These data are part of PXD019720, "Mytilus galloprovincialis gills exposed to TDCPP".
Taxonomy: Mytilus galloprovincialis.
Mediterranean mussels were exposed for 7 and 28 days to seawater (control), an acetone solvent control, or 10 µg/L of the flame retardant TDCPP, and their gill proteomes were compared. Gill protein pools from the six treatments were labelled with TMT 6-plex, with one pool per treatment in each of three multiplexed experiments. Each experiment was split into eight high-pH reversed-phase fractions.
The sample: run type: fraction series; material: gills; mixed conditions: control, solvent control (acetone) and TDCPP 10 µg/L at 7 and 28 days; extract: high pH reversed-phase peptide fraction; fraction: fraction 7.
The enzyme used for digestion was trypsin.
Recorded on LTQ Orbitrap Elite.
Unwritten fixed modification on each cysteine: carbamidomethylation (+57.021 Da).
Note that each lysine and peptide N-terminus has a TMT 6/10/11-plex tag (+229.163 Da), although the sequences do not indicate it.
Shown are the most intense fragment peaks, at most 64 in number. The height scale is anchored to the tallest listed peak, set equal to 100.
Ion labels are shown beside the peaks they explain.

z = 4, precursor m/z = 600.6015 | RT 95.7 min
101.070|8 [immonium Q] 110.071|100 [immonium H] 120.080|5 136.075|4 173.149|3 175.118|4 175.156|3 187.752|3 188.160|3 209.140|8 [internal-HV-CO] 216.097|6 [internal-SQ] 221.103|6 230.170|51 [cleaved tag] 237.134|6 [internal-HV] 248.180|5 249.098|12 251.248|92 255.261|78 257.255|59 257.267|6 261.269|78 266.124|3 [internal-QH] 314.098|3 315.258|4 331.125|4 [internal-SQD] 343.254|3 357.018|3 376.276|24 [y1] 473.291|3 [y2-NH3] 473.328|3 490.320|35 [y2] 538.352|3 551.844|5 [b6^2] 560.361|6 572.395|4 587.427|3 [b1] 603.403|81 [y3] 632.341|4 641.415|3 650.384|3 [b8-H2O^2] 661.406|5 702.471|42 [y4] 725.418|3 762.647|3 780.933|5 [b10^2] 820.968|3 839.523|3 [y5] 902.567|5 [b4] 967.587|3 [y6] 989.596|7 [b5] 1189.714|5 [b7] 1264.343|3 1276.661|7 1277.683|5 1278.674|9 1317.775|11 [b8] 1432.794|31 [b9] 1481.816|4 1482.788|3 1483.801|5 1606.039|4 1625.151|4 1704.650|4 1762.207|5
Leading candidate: KLSDSLSQDQHVINK [99%]
Modified residues: only the fixed ones
Molecular formula: C96[13C]12H182N25[15N]3O32
Calculated mass: 2398.3789 Da
Precursor error: -0.8 ppm
Intensity explained: 50%
Backbone bonds with an ion: 12 of 14
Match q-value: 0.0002
Source protein: ODAD1 central coiled coil region domain-containing protein (MGAL_10B011298, A0A8B6CX54)
Residues: 62-76
Measured neutral mass: 2398.377 Da